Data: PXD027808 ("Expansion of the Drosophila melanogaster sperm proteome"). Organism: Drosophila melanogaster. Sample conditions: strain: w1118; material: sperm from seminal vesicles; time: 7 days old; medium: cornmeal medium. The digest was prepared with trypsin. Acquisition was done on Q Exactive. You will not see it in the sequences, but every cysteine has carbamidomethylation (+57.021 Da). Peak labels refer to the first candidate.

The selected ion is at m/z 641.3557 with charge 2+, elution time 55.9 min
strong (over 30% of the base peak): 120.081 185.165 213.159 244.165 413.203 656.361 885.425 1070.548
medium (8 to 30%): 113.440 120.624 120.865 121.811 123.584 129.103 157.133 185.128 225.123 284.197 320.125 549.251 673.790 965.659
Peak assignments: y2 at 244.165; y6 at 656.361; y8 at 885.425; b2 at 213.159; b3 at 284.197; y1-H2O at 129.103; a2 at 185.165; int. AI-CO at 157.133; int. AI at 185.128; int. DPSL at 413.203
Ranked matches:
* IVAINDPSLDPK [good, 90%]
Molecular formula: C57H96N14O19 | Calculated mass: 1280.6976 Da | Share of listed intensity explained: 63% | Bonds covered: 5 of 11 | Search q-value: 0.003 | Protein's organism: Drosophila melanogaster | Observed mass: 1280.697 Da